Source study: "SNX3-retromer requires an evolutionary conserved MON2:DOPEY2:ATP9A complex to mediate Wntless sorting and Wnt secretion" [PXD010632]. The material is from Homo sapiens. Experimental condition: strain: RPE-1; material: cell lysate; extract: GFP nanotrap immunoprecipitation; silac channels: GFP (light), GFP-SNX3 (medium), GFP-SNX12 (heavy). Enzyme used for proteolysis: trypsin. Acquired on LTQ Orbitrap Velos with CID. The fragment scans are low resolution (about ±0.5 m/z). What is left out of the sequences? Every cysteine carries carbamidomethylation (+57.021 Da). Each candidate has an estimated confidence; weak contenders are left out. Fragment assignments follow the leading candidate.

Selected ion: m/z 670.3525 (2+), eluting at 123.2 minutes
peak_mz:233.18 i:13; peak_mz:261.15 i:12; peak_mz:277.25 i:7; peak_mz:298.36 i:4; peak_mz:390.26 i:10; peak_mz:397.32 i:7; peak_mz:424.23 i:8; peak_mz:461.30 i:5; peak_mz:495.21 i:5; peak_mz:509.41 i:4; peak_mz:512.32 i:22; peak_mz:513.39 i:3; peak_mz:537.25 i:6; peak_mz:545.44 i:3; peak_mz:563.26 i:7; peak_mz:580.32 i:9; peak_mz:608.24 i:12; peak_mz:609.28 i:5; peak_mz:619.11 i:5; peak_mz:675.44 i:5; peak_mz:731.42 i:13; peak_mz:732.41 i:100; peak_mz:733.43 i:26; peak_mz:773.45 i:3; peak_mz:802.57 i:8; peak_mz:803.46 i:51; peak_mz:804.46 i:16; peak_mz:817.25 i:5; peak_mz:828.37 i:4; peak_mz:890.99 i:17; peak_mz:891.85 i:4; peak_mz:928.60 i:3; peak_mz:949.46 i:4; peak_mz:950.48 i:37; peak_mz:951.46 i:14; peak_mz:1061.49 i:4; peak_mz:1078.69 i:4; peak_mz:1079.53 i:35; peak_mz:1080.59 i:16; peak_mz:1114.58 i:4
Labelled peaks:
- y2 +LR[Label:13C(6)15N(4)], 298.36
- y3 +V, 397.32
- y4 +D, 512.32
- y5 +Y, 675.44
- y6 +G, 732.41
- y7 +A, 803.46
- y8 +F, 950.48
- y9 +E, 1079.53
- b2 +LF, 261.15
- b3 +E, 390.26
- b4 +F, 537.25
- b5 +A, 608.24
- b7 +GY, 828.37
- y4-NH3, 495.21
- y9-H2O, 1061.49
- a2, 233.18
- a4, 509.41
- a5, 580.32
- y4 13C, 513.39
- b5 13C, 609.28
- y6 13C, 733.43
- y7 13C, 804.46
- y8 13C, 951.46
- y9 13C, 1080.59
Putative peptide: LFEFAGYDVLR[Label:13C(6)15N(4)], probability 99%
Modified residues: a heavy SILAC label on R11
Calculated monoisotopic mass: 1338.6848 Da
Matched intensity: 81%
From protein: Arginine--tRNA ligase, cytoplasmic (RARS1, P54136)
Residues: 224-234
Organism: Homo sapiens
Measured neutral mass: 1338.690 Da
Order taken from the database: L1-F2, L10-R11